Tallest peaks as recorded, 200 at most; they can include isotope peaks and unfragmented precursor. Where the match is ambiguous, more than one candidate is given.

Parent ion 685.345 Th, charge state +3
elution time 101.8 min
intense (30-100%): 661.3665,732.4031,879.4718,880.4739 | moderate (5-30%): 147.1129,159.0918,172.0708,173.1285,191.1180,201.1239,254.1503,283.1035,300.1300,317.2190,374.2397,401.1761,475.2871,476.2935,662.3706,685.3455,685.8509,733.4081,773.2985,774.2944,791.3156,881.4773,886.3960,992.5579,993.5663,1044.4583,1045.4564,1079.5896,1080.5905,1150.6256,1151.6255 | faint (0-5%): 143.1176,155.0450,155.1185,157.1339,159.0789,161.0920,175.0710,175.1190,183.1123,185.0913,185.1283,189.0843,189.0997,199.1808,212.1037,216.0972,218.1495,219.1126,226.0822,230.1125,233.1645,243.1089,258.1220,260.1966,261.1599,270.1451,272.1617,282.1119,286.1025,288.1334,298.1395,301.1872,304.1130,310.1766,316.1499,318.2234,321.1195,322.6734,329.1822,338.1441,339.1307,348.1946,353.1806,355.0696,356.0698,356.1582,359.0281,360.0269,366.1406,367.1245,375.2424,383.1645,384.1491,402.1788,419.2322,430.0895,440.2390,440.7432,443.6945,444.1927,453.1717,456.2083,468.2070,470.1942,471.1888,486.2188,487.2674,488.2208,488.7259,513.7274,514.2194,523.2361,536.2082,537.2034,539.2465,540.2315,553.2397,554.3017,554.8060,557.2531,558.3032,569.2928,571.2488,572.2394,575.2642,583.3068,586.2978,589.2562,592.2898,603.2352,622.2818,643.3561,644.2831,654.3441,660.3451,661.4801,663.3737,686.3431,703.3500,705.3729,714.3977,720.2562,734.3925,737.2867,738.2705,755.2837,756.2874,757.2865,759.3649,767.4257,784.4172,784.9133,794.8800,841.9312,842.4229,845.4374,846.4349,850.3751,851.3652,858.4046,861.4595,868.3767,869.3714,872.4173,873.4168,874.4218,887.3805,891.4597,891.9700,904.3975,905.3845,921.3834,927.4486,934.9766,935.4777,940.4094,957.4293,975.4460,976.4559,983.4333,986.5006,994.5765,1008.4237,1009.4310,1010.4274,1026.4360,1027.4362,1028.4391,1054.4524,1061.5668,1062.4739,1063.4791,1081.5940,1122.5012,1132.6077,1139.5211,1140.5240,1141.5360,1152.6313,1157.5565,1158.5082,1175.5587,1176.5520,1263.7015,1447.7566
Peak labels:
- y1, 147.11
- y2, 260.20
- y3, 317.22
- y4, 374.24
- y5, 475.29
- y6, 661.37
- y7, 732.40
- y8, 879.47
- y8²⁺, 440.24
- y9, 992.56
- y10, 1079.59
- y11, 1150.63
- y12, 1263.70
- b2, 172.07
- b3, 300.13
- b4, 401.18
- b6, 589.26
- b8, 791.32
- b9, 904.40
- b10, 975.45
- b11, 1062.47
- b12, 1175.56
- y6-H2O, 643.36
- y6-NH3²⁺, 322.67
- y7-H2O, 714.40
- y8-H2O, 861.46
- y10-H2O, 1061.57
- y11-H2O, 1132.61
- y14-H2O, 1447.76
- b2-NH3, 155.05
- b3-NH3, 283.10
- b4-H2O, 383.16
- b4-NH3, 384.15
- b5-H2O, 470.19
- b5-NH3, 471.19
- b6-H2O, 571.25
- b8-H2O, 773.30
- b9-H2O, 886.40
- b9-NH3, 887.38
- b10-H2O, 957.43
- b11-H2O, 1044.46
- p³⁺, 685.35
- internal IA-CO, 157.13
- internal SI-CO, 173.13
- internal SI-H2O, 183.11
- internal IA, 185.13
- internal FA-CO, 191.12
- internal SI, 201.12
- internal QT-H2O, 212.10
- internal TGG, 216.10
- internal FA, 219.11
- internal QT, 230.11
- internal IF-CO, 233.16
- internal NQ, 243.11
- internal SIA-H2O, 254.15
- internal AW, 258.12
- internal IF, 261.16
- internal SIA, 272.16
- internal STN(deam)-H2O, 286.10
- internal WT, 288.13
- internal N(deam)SI-H2O, 298.14
- internal STN(deam), 304.11
- internal N(deam)SI, 316.15
- internal TGGL, 329.18
- internal WTGG, 402.18
- immonium W, 159.09
- y3 iso1, 318.22
- y4 iso1, 375.24
- y8²⁺ iso1, 440.74
- y5 iso1, 476.29
- y6 iso1, 662.37
- y6 iso2, 663.37
- y7 iso1, 733.41
- y8 iso1, 880.47
- y8 iso2, 881.48
- b10 iso1, 976.46
- y9 iso1, 993.57
- y9 iso2, 994.58
- b11-H2O iso1, 1045.46
- b11 iso1, 1063.48
- y10 iso1, 1080.59
- y10 iso2, 1081.59
- y11 iso1, 1151.63
- y11 iso2, 1152.63
- b12 iso1, 1176.55
Top candidate: GNQTSTN(deam)SIASIFAWTGGLK - 95%
Chemical formula: C90H140N24O31; Share of listed intensity explained: 79%; From protein: Isocitrate dehydrogenase [NADP] (Pden_2961, A1B6A1); Order not shown by the fragments: G1-N2, S5-T6, N7-S8

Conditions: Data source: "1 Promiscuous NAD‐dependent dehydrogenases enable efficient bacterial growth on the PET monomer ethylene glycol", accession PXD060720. The material is from Paracoccus denitrificans SD1. Sample details: material: cells. The peptides come from proteins digested with trypsin. Acquisition: HCD on Orbitrap Exploris 480.